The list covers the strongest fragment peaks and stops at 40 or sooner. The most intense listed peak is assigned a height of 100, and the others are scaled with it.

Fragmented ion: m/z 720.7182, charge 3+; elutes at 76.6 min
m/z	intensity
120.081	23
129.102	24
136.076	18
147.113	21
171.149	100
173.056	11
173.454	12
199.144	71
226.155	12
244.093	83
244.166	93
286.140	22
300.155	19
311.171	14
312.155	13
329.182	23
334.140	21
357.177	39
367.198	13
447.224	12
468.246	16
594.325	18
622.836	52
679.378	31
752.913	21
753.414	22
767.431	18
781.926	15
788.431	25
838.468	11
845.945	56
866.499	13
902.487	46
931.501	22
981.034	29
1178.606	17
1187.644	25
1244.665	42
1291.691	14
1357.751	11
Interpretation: GDALIDAFLGPSHVSVITGYK, secure
Modifications: none | Formula: C99H154N24O30 | Precursor mass error: +3.0 ppm | Share of listed intensity explained: 61% | Backbone bonds with an ion: 14 of 20 | Order not shown by the fragments: G1-D2, P11-H13, S15-I17, G19-Y20
Labelled peaks:
mz,ion
120.081,F immonium
129.102,y1-H2O
136.076,Y immonium
147.113,y1
173.056,b2
244.093,b3
300.155,DAL internal
329.182,a4
334.140,DAF internal
357.177,b4
367.198,y3
447.224,IDAF internal
468.246,y4
594.325,y11(2+)
622.836,y12(2+)
679.378,y13(2+)
752.913,y14(2+)
753.414,y14(2+) iso1
767.431,y7
788.431,y15(2+)
845.945,y16(2+)
866.499,y8
902.487,y17(2+)
1187.644,y11
1244.665,y12
1357.751,y13

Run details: Species listed for the study: Sulfurospirillum multivorans and Sulfurospirillum cavolei NBRC 109482. Cells lysed by bead mill; crude extract run briefly into SDS gel, band excised, reduced, alkylated, trypsin digested, ZipTip desalted; nano-LC C18 90 min gradient, Orbitrap Fusion DDA with HCD. Sample conditions: material: cells; extract: crude extract, short SDS gel cleanup. Protein digestion was performed with trypsin. The peptide ions were fragmented by HCD; the mass spectrometer was Orbitrap Fusion.